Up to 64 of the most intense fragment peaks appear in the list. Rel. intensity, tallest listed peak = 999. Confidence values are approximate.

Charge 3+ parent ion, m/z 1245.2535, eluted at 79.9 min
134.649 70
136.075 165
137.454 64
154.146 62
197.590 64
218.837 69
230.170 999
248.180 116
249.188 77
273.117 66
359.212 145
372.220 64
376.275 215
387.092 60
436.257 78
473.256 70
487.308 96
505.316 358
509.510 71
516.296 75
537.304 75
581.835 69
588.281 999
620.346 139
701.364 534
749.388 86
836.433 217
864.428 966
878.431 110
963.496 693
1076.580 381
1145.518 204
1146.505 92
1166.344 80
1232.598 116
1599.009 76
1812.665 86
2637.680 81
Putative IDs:
1. [+229.1629]-ENDLYVLPPLQEEEK[+229.1629]HS[+79.9663]S[+79.9663]EEEDEK[+229.1629], 99%
Calculated mass: 3732.7305 Da | Precursor mass error: +2.2 ppm | Share of listed intensity explained: 78% | Bonds covered: 12 of 23 | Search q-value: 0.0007 | Protein match: DNA excision repair protein ERCC-5 (ERCC5, P28715) | Order not shown by the fragments: P8-E19
Fragment annotation:
136.075  Y immonium
230.170  tag ion
359.212  b1
376.275  y1
436.257  int. PPLQ
473.256  b2
487.308  y2-H2O
505.316  y2
588.281  b3
620.346  y3
701.364  b4
749.388  y4
836.433  a5
864.428  b5
878.431  y5
963.496  b6
1076.580  b7

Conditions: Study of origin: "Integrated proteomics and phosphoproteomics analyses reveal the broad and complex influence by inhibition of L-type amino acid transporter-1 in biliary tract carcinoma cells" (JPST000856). The analysed material came from Homo sapiens. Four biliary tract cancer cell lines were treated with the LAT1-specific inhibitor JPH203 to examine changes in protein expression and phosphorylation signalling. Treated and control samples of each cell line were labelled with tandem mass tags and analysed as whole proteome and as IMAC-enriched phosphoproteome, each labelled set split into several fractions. Sample conditions: strain: KKU-213; material: biliary tract cancer cells; extract: IMAC phosphopeptide enrichment. Proteolysis: trypsin. MS/MS acquired on Q Exactive.